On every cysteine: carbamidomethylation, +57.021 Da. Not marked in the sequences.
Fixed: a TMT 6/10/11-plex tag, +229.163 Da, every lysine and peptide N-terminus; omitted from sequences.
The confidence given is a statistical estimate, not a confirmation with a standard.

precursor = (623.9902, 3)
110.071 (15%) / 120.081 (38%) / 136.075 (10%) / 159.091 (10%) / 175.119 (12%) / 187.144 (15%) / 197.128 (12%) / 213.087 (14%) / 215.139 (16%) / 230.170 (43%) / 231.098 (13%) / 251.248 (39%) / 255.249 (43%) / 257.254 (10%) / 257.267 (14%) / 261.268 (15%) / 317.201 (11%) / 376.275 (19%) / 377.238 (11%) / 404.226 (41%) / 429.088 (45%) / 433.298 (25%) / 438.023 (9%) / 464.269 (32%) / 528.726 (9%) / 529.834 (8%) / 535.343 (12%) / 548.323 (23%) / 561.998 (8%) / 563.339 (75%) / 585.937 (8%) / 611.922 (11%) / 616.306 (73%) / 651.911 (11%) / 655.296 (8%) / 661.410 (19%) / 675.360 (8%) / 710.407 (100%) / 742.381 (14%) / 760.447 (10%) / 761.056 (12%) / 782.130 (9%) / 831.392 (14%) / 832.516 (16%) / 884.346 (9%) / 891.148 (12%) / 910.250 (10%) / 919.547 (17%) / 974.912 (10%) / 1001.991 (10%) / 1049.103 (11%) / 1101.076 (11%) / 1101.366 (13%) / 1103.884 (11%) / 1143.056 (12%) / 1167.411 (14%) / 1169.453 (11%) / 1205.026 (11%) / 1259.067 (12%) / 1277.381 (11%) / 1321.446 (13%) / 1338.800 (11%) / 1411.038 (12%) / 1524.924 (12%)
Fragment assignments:
175.119: y1+ +R
404.226: y4+ +ATG
616.306: y6+ +PD
831.392: y8+ +SQ
377.238: b1+ +F
464.269: b2+ +S
563.339: b3+ +V
710.407: b4+ +F
535.343: a3+
120.081: immonium F
230.170: cleaved tag
Putative peptide: FSVFVTESQPDATGR
Confidence in the match: 0.99
Modified residues: only the fixed ones
Calculated mass: 1868.9471 Da
Explained intensity: 38%
Bond coverage: 8 of 14
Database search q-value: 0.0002
Protein: Translation initiation factor eIF2B subunit alpha (A0A3Q2CJF2)
Species: Cyprinodon variegatus
Precursor neutral mass: 1868.949 Da
Residues the ladder does not order: V5-E7, S8-Q9, P10-D11, A12-G14

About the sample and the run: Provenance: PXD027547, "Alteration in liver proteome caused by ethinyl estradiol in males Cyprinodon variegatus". The origin of the sample is Cyprinodon variegatus. Recorded for this sample: run type: fraction series; material: liver; sex: male; TMT mix: 5 ethinyl estradiol 100 ng/L pools and 5 solvent control (DMSO) pools; time: 7 days exposure. Proteolysis: trypsin. The peptides were measured on LTQ Orbitrap Elite.